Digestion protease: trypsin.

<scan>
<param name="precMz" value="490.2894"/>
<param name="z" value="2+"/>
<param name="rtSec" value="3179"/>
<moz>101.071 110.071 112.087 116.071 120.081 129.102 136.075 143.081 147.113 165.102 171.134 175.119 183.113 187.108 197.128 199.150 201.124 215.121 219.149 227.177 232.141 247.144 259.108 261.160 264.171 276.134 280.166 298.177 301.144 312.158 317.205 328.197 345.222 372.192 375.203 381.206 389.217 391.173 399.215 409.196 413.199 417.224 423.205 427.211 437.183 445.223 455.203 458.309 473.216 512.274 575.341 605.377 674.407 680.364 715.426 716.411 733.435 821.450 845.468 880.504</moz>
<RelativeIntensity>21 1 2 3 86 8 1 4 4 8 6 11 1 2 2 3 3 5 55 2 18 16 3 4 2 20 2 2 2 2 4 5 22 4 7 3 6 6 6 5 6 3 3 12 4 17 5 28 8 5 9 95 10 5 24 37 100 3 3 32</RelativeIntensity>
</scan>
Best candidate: VFQFLLGR
Reliability: 99%
Chemical formula: C48H74N12O10 | Theoretical neutral mass: 978.5651 Da | Share of listed intensity explained: 74% | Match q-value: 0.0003 | Measured neutral mass: 978.564 Da
Peak assignments: imm Q 101.071; imm R-NH3 112.087; imm F 120.081; y1+ 175.119; a2+ 219.149; internal LL 227.177; y2+ 232.141; b2+ 247.144; internal FL 261.160; internal FQ 276.134; y3-NH3+ 328.197; y3+ 345.222; b3+ 375.203; internal QFL 389.217; internal FQF 423.205; y4+ 458.309; y5+ 605.377; y6-NH3+ 716.411; y6+ 733.435; y7+ 880.504